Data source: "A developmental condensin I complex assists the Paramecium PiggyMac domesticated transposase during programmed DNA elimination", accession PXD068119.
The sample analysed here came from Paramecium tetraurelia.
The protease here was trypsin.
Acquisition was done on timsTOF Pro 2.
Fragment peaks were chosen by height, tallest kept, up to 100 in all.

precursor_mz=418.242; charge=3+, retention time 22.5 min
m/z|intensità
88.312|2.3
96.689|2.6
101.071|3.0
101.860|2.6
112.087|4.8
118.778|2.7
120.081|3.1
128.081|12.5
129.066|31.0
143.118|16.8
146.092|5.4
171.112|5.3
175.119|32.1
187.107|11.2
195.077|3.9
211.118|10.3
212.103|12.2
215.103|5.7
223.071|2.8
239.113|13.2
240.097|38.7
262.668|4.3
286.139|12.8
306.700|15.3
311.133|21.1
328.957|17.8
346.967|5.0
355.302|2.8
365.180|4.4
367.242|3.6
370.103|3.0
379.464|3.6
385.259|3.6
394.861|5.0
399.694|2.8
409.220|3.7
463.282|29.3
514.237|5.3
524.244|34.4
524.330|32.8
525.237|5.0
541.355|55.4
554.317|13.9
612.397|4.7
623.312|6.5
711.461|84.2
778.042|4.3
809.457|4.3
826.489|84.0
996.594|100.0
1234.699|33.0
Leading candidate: QQAVDVAPIRR
Confidence: 99%
Mods: none
Bonds covered: 7 of 10
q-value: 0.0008
Neutral mass: 1251.704 Da
Order taken from the database: P8-R10
Annotated peaks: [(101.071, "a1"), (112.087, "Imm-R-NH3"), (143.118, "int AV-CO"), (171.112, "int AV"), (175.119, "y1"), (187.107, "int VD-CO"), (215.103, "int VD"), (239.113, "b2-H2O"), (240.097, "b2-NH3"), (262.668, "y4-NH3++"), (286.139, "int AVD"), (306.700, "y5++"), (311.133, "b3-NH3"), (367.242, "int PIR"), (409.220, "b4-H2O"), (463.282, "y8++"), (524.244, "b5-H2O"), (524.330, "y4-NH3"), (541.355, "y4"), (554.317, "y10-NH3++"), (612.397, "y5"), (623.312, "b6-H2O"), (711.461, "y6"), (809.457, "y7-NH3"), (826.489, "y7"), (996.594, "y9")]